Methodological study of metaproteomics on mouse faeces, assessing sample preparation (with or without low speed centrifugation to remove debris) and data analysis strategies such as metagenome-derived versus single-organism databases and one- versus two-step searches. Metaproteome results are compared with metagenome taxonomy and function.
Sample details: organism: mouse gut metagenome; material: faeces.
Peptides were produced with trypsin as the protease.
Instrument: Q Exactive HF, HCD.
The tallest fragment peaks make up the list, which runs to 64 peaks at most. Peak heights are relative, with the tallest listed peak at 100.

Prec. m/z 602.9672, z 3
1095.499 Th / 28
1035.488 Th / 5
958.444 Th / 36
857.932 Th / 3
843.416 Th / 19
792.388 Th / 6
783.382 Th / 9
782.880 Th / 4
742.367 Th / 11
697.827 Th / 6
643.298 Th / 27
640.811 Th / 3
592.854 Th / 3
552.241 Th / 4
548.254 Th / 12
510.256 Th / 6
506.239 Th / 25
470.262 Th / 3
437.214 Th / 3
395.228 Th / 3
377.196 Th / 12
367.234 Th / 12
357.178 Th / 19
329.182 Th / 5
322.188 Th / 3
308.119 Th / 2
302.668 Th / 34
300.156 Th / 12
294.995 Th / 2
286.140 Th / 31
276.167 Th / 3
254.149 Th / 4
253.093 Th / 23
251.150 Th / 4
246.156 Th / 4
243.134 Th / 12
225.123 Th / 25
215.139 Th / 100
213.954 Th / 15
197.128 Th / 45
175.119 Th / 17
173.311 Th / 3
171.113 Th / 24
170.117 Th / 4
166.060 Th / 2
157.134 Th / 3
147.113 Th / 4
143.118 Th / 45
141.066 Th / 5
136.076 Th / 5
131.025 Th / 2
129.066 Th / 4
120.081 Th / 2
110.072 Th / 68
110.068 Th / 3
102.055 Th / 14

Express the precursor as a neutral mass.
Taking the proton mass 1.00728 off the m/z and then multiplying by 3 gives 1805.880 Da.

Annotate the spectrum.
175.119 y1
246.156 y2
377.196 y3
506.239 y4
643.298 y5
742.367 y6
843.416 y7
958.444 y8
1095.499 y9
548.254 y9^2
697.827 y12^2
782.880 y14^2
243.134 b2
300.156 b3
225.123 b2-18
395.228 b4-18
510.256 b5-18
102.055 a1
215.139 a2
143.118 LG-28 internal
171.113 LG internal
251.150 IH internal
253.093 HD internal
286.140 GLD internal
322.188 AIH internal
357.178 GLDA internal
437.214 DAIH internal
110.072 imm. H

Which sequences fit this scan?
ELGLDAIHDTVHEMAR [99%]